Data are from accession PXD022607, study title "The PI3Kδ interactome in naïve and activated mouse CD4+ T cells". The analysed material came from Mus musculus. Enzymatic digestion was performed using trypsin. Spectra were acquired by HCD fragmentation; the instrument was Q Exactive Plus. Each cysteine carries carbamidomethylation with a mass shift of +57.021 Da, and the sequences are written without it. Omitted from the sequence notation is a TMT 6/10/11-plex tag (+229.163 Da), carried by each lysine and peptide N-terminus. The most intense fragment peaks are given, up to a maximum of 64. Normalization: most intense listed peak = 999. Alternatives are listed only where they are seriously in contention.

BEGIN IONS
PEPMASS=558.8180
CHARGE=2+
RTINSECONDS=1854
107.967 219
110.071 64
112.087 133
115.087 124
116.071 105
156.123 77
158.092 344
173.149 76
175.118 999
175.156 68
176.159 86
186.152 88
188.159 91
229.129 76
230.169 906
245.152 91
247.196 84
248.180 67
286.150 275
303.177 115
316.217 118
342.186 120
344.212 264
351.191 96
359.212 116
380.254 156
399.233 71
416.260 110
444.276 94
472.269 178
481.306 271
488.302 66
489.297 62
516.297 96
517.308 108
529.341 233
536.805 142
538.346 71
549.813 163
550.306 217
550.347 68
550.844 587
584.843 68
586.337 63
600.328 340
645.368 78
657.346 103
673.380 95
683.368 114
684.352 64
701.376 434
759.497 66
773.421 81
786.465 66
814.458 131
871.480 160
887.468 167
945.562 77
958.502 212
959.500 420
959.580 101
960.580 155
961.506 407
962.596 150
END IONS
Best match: NQQTIGAR
Estimated confidence: 99%
PTMs: only the fixed ones
Explained intensity: 52%
Backbone bonds with an ion: 7 of 7
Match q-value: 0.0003
From protein: eIF5-mimic protein 2 (Bzw1, Q9CQC6)
Measured neutral mass: 1115.621 Da
Fragment ions:
immonium R-NH3: 112.087
y1-NH3: 158.092
y1: 175.118
y2-NH3: 229.129
whole tag: 230.169
y3-NH3: 286.150
y3: 303.177
a1: 316.217
b1: 344.212
y4-NH3: 399.233
y4: 416.260
a2: 444.276
b2: 472.269
y5: 517.308
p-H2O++: 549.813
p-NH3++: 550.306
b3: 600.328
y6: 645.368
a4: 673.380
b4-H2O: 683.368
b4-NH3: 684.352
b4: 701.376
y7: 773.421
a5: 786.465
b5: 814.458
b6: 871.480